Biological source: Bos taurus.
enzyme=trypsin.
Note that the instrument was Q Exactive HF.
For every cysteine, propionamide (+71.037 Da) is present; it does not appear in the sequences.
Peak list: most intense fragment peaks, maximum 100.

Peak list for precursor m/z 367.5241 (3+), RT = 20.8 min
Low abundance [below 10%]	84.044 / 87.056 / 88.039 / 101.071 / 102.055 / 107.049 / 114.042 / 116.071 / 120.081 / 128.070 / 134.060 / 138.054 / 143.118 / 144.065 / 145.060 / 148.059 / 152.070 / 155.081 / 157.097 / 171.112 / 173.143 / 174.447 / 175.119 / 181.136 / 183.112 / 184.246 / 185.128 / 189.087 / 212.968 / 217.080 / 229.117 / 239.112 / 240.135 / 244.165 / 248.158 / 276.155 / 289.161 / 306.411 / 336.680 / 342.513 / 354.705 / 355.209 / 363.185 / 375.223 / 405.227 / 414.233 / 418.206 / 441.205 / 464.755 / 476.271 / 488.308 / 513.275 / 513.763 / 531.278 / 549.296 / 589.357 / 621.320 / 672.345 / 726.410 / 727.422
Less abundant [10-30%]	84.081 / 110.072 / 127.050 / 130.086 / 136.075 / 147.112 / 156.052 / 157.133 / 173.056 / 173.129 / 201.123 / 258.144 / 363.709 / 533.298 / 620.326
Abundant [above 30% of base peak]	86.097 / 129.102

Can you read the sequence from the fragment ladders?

Taking the precursor at m/z 367.5241 with its charge of 3+, we get a neutral mass of 1099.550 Da.

y series | from C-terminus | start H2O + H+ (19.018):
y1 147.112: +128.094 = K
y2 276.155: +129.043 = E
y3 375.223: +99.068 = V
y4 488.308: +113.085 = L/I
y5 589.357: +101.049 = T
y6 726.410: +137.053 = H
Last y -> MH+ (whole peptide): 374.15 = a gap that this step does not resolve

These singly charged ions give only part of the sequence: [gap 374.15]HTLVEK. Mass does not tell L from I, so L stands for either.

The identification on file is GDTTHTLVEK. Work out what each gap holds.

GDTT weighs 374.144, for the gap of 374.15.
The whole peptide comes to 1099.551 Da, against 1099.550 measured.

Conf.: near certain, 99%
What each peak is: 84.044 [immonium E-H2O]; 84.081 [immonium K-NH3]; 86.097 [immonium L/I]; 88.039 [immonium D]; 102.055 [immonium E]; 110.072 [immonium H]; 129.102 [y1-H2O]; 130.086 [y1-NH3]; 145.060 [a2]; 147.112 [y1]; 173.056 [b2]; 258.144 [y2-H2O]; 276.155 [y2]; 354.705 [y6-H2O(2+)]; 363.709 [y6(2+)]; 375.223 [y3]; 405.227 [y7-H2O(2+)]; 414.233 [y7(2+)]; 441.205 [internal-TTHT]; 464.755 [y8(2+)]; 488.308 [y4]; 513.763 [y9-NH3(2+)]; 589.357 [y5]; 726.410 [y6]